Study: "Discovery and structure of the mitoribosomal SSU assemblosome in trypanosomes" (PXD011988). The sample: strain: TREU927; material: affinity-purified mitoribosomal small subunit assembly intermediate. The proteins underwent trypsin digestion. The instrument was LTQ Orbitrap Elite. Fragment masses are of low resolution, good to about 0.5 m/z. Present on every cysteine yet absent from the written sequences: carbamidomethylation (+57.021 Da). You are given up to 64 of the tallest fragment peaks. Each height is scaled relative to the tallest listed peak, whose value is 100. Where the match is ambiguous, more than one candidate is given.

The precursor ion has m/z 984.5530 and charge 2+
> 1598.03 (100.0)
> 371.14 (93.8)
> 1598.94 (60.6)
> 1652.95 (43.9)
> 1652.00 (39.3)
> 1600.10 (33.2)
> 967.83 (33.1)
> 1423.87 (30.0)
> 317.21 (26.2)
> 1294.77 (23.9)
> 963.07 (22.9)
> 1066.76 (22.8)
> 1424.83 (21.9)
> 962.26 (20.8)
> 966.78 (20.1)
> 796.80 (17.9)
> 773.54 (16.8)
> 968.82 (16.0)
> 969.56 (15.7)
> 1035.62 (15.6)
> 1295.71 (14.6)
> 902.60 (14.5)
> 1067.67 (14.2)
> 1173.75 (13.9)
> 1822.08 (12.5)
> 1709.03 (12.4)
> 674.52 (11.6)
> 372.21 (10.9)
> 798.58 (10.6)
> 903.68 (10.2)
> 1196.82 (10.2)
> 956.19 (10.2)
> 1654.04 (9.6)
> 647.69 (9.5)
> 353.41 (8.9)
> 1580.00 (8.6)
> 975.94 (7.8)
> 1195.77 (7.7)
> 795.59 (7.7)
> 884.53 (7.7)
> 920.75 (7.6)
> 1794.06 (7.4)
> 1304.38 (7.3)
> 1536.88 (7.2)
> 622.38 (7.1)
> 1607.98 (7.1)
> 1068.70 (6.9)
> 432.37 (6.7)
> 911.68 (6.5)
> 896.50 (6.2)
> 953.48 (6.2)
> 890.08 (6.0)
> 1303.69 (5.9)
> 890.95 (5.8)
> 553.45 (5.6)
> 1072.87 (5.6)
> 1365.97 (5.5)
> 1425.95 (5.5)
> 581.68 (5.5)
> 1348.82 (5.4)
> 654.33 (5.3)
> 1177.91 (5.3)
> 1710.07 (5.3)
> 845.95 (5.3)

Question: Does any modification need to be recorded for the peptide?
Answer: No, none.

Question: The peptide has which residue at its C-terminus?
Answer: Lysine [K].

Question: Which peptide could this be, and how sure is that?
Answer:
  RVDPLTLTAVEVEIDGIK [99%]

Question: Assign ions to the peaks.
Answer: y3 317.21, b3-H2O 353.41, b3 371.14, b3 M+1 372.21, y4 432.37, a5 553.45, y6 674.52, y7 773.54, b7 795.59, y8-H2O 884.53, b8 896.50, y8 902.60, y8 M+1 903.68, b17++ 911.68, b9 967.83, b9 M+1 968.82, b10 1066.76, b10 M+1 1067.67, y11 1173.75, b11 1195.77, b12 1294.77, b12 M+1 1295.71, b13 1423.87, b13 M+1 1424.83, b14 1536.88, y15-H2O 1580.00, y15 1598.03, y15 M+1 1598.94, b15 1652.00, b15 M+1 1652.95, b16 1709.03, b16 M+1 1710.07, b17 1822.08

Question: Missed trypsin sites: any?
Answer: The chain stayed uncut after R1, which makes 1.

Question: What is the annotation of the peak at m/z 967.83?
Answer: m/z 967.83 = b9; the first 9 residues (RVDPLTLTA), charge 1+.